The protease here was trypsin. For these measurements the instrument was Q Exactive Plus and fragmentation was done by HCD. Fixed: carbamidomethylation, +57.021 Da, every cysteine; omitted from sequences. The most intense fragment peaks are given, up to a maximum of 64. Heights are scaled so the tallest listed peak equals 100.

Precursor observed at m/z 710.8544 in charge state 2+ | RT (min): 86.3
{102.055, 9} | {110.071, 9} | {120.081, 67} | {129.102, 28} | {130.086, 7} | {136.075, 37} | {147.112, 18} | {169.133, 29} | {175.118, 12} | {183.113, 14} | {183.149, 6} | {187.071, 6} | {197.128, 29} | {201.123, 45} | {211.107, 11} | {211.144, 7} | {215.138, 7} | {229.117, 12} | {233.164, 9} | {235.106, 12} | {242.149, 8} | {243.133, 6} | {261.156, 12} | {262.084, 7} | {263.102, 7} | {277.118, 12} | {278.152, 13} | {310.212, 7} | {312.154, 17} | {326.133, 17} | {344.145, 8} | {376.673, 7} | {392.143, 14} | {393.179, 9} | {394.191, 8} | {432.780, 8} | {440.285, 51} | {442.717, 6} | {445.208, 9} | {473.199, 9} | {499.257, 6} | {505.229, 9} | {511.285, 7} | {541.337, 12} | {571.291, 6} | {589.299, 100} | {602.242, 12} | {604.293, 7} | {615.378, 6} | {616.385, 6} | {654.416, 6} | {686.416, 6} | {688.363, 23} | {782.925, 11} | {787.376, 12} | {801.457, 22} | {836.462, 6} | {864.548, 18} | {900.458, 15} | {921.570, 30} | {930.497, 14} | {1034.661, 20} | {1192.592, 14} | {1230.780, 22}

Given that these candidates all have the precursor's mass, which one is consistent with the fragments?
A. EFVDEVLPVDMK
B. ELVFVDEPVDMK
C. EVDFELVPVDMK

C.

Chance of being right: 99%
Labelled peaks:
102.055	a1
120.081	imm(F)
129.102	y1-H2O
130.086	y1-NH3
147.112	y1
169.133	int VP-CO
197.128	int VP
201.123	a2
211.107	b2-H2O
215.138	int EL-CO
229.117	b2
235.106	int DF-CO
243.133	int EL
263.102	int DF
277.118	int FE
278.152	y2
310.212	int LVP
312.154	int PVD
326.133	b3-H2O
344.145	b3
392.143	int DFE
393.179	y3
473.199	b4-H2O
505.229	int DFEL
571.291	y5-H2O
589.299	y5
602.242	b5-H2O
688.363	y6
801.457	y7
930.497	y8
1192.592	y10